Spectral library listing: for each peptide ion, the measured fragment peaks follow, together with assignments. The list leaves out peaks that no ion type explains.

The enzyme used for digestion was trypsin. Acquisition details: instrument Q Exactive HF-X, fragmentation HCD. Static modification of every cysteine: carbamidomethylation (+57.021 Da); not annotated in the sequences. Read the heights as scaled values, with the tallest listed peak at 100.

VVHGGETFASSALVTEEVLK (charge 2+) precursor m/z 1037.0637
110.073	41	Imm-H
129.104	12	y1-H2O
130.088	8	y1-NH3
147.115	20	y1
171.152	6	a2
195.091	14	int(HG)
260.201	30	y2
318.197	9	b3-H2O
336.208	79	b3
359.270	15	y3
360.145	14	int(TEE)
381.156	11	int(HGGE)
393.230	17	b4
450.251	11	b5
459.215	8	int(VTEE)
488.315	15	y4
563.277	6	b12-H2O++
579.296	31	b6
617.359	8	y5
628.825	9	b13++
662.334	9	b7-H2O
678.361	7	b14++
680.345	14	b7
718.409	29	y6
719.881	6	b15-H2O++
720.383	7	b15-H2O++ isotope
784.402	6	b16-H2O++
809.405	9	b8-H2O
817.485	12	y7
827.416	13	b8
857.930	7	b17++
858.430	9	b17++ isotope
898.453	20	b9
928.988	9	y18-H2O++
930.567	8	y8
937.993	100	y18++
985.489	8	b10
987.526	9	y19++
1001.600	7	y9
1028.058	12	p-H2O++
1028.559	18	p-H2O++ isotope
1088.641	9	y10
1143.557	9	b12
1175.668	21	y11
1246.706	19	y12
1256.646	13	b13
1355.718	16	b14
1393.782	13	y13
1494.829	12	y14
1680.901	8	y16
1737.925	20	y17
Confidence: confident

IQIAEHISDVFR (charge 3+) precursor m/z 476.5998
110.073	16	Imm-H
120.083	100	Imm-F
158.095	7	y1-NH3
175.122	25	y1
214.158	6	a2
225.126	6	b2-NH3
242.154	14	b2
338.148	4	int(AEH)
421.262	10	y3
437.239	17	y7++
451.236	7	int(IAEH)
501.761	4	y8++
537.285	12	y9++
593.822	14	y10++
623.323	28	y5
648.849	6	y11-H2O++
649.341	18	y11-NH3++
736.410	18	y6
873.471	9	y7
1073.554	5	y9
Confidence: confident